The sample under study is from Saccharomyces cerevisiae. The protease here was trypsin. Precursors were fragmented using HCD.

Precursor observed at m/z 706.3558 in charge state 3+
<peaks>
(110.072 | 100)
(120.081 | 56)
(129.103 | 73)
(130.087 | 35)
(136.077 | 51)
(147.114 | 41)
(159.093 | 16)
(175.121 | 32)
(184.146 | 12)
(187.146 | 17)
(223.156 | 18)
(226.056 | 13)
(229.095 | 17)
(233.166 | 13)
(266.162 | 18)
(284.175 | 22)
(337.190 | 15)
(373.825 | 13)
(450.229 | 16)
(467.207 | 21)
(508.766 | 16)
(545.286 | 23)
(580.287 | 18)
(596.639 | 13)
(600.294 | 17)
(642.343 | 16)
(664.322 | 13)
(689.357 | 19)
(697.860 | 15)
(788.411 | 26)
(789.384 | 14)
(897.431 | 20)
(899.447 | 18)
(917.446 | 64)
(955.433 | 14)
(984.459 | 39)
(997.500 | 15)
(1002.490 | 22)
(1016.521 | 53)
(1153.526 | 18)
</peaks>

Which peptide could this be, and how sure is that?
NNTHLTFSSVVEDKNFHK, probability 0.99

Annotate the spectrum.
110.072 [Imm-H], 120.081 [Imm-F], 129.103 [y1-H2O], 130.087 [y1-NH3], 147.114 [y1], 229.095 [b2], 266.162 [y2-H2O], 284.175 [y2], 337.190 [y5 2+], 450.229 [y7-H2O 2+], 467.207 [b4], 508.766 [y8 2+], 545.286 [y4], 580.287 [b5], 788.411 [y6], 897.431 [b8-H2O], 899.447 [y7-H2O], 917.446 [y7], 984.459 [b9-H2O], 1016.521 [y8]

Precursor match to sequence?
The error is +5.6 ppm relative to the theoretical m/z of 706.3519.

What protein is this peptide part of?
Small ribosomal subunit protein uS11m (MRPS18, P42847), residues 85 to 102.

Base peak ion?
Assignment for m/z 110.072: Imm-H, i.e. the immonium ion of histidine.